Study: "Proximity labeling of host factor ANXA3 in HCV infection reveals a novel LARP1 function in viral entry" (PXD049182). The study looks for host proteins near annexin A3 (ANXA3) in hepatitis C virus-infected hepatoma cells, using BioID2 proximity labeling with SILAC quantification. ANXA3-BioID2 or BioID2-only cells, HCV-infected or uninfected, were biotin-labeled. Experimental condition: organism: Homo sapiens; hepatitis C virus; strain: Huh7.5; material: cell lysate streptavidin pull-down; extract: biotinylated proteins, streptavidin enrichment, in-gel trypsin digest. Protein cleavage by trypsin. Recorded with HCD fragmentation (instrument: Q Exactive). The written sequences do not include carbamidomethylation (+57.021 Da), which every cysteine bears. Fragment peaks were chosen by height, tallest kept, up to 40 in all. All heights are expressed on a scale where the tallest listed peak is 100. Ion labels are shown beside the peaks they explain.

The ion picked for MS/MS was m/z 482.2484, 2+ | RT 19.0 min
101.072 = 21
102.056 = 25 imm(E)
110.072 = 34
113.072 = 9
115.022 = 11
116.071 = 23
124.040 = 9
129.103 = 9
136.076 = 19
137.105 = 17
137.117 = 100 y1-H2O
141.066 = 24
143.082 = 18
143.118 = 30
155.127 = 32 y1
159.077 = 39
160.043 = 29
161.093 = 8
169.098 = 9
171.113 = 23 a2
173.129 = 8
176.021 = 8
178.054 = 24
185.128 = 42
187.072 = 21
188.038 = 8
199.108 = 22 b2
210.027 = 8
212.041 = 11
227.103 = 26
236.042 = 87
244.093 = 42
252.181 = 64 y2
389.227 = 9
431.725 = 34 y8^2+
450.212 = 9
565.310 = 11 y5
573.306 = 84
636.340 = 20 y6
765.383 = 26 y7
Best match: TPEASPEPK[Label:13C(6)15N(2)]
Probability correct: 99%
Elemental formula: C35[13C]6H66N8[15N]2O16
Error: +2.3 ppm
Explained intensity: 34%
Observed mass: 962.482 Da
Order not fixed by the main ion series: S5-E7